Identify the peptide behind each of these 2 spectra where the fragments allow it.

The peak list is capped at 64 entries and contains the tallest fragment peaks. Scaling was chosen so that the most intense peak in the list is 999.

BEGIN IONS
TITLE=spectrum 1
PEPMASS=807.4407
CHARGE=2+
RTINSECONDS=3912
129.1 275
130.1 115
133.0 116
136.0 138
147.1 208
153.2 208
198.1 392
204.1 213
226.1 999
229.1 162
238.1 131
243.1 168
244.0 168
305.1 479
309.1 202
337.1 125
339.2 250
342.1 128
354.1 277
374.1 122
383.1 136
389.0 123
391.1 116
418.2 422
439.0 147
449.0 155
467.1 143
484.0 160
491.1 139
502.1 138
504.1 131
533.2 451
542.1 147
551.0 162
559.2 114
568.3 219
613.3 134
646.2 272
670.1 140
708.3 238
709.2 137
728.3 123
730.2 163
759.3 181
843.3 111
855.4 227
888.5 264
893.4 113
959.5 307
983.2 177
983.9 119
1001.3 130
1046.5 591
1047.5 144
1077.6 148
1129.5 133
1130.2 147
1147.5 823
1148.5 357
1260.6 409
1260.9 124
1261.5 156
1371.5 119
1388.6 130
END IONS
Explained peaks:
147.1	y1
204.1	y2
305.1	y3
418.2	y4
533.2	y5
646.2	y6
759.3	y7
888.5	y8
959.5	y9
1046.5	y10
1147.5	y11
1260.6	y12
1388.6	y13
226.1	b2
354.1	b3
467.1	b4
568.3	b5
855.4	b8
1129.5	y11-18
337.1	b3-17
708.3	b7-18
198.1	a2
129.1	b1 or y1-18
1047.5	y10 iso1
1148.5	y11 iso1
Suggested sequence: (cam)-APQLTSAELIDLTGK
Chance of being right: 55%
Other contenders: anything else (confidence 45%)

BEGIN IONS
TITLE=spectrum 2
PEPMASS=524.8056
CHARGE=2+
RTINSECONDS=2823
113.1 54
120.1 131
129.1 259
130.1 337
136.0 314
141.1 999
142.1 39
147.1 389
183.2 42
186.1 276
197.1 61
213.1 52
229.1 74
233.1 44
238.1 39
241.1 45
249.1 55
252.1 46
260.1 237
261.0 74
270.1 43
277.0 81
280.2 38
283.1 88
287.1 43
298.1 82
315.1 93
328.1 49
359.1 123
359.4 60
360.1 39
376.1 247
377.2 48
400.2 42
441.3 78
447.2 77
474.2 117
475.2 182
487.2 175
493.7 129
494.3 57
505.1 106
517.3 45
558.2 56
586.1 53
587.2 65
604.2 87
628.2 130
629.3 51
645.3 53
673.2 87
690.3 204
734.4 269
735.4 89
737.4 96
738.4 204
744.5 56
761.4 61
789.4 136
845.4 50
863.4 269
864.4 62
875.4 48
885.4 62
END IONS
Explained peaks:
147.1	y1
260.1	y2
359.1	y3
474.2	y4
587.2	y5
734.4	y6
863.4	y7
186.1	b1
315.1	b2
690.3	b5
789.4	b6
129.1	y1-18
130.1	y1-17
845.4	y7-18
298.1	b2-17
558.2	b4-17
673.2	b5-17
885.4	b7-17
287.1	a2
761.4	a6
120.1	immonium F
735.4	y6 iso1
864.4	y7 iso1
Suggested sequence: (cam)-KEFLDVIK
Chance of being right: 80%
Other contenders: K(cam)EFLDVIK (confidence 10%)
These differ only in where the modification sits.

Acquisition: Digest: trypsin. Note that fragmentation was by HCD. Low-resolution MS/MS; allow 0.5 m/z on fragment masses.